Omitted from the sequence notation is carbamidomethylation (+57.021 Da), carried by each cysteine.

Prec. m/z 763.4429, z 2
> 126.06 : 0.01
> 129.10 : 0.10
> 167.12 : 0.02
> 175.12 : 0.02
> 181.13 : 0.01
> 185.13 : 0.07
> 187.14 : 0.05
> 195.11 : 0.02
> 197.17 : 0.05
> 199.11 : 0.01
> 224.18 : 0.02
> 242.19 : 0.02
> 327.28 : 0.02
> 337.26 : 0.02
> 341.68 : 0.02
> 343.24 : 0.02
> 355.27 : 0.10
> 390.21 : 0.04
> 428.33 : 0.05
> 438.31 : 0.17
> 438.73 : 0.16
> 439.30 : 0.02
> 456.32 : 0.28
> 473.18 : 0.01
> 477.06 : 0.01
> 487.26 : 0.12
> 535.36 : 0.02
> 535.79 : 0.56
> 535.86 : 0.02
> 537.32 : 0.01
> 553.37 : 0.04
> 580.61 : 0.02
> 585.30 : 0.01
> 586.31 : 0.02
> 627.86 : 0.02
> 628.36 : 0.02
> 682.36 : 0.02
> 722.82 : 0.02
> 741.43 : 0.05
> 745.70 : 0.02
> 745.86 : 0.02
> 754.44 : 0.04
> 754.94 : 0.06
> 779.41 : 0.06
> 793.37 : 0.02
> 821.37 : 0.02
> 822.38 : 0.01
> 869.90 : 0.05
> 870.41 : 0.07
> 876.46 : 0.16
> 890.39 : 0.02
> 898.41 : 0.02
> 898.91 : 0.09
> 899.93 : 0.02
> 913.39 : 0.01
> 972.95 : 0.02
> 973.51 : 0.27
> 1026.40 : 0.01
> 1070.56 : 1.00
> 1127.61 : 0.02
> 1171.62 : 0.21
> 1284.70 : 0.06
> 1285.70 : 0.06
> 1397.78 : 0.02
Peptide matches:
- KLITPPPPPPSPER | 99%
PTMs: none
Theoretical neutral mass: 1524.8664 Da
Precursor error: +3.2 ppm
Intensity explained: 79%
Protein: Proline-rich protein 11 (PRR11, Q96HE9)
Species: Homo sapiens
Observed mass: 1524.871 Da
Marked peaks:
167.12 internal PP-CO
175.12 y1
195.11 internal PP
199.11 internal TP
224.18 b2-H2O
242.19 b2
327.28 a3
337.26 b3-H2O
355.27 b3
390.21 y7^2
428.33 a4
438.31 b4-H2O
438.73 y8^2
456.32 b4
487.26 y9^2
535.36 b5-H2O
535.79 y10^2
553.37 b5
585.30 y5
586.31 y11^2
682.36 y6
754.44 parent-H2O^2
754.94 parent-NH3^2
779.41 y7
876.46 y8
973.51 y9
1070.56 y10
1171.62 y11
1284.70 y12
1285.70 y12+i
1397.78 y13

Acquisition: Taxonomy: Homo sapiens. Ions fragmented via HCD.